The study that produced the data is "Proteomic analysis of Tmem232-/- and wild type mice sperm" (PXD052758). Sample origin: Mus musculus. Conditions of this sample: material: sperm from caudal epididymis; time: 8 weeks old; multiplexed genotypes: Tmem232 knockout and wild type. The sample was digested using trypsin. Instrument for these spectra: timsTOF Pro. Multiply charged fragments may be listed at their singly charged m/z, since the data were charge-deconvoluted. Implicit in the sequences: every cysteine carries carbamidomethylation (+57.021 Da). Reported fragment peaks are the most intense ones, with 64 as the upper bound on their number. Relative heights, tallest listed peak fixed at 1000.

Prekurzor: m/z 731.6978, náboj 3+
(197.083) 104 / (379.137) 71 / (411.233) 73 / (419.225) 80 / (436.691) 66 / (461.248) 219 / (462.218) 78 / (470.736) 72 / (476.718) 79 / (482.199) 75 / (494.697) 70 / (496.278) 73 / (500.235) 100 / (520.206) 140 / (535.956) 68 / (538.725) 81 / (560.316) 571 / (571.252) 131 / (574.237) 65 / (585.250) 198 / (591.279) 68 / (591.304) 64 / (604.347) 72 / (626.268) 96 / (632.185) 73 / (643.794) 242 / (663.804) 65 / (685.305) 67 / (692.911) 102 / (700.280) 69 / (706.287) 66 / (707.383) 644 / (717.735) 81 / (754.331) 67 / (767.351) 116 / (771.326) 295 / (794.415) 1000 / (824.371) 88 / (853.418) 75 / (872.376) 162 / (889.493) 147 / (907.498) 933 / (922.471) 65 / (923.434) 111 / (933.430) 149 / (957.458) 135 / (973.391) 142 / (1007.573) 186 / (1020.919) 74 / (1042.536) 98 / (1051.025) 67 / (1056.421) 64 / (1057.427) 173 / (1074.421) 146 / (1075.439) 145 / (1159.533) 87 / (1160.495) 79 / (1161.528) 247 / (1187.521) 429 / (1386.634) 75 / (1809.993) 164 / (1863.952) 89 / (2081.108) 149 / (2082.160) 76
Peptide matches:
1. SDPGRETDDTLVLSFVGQTR (prob. 90%)
Chemical formula: C92H149N27O35
Error: +0.3 ppm
Explained intensity: 48%
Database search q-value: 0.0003
Neutral mass: 2192.072 Da
Residues whose order the peaks leave open: S1-D9, G17-R20
Matched peaks:
y7: 794.415
y8: 907.498
y6: 707.383
y5: 560.316
b11: 1187.521
b12(2+): 643.794
y4: 461.248
b11-H2O(2+): 585.250
y8-H2O: 889.493
b10: 1074.421
b9: 973.391
b10-H2O: 1056.421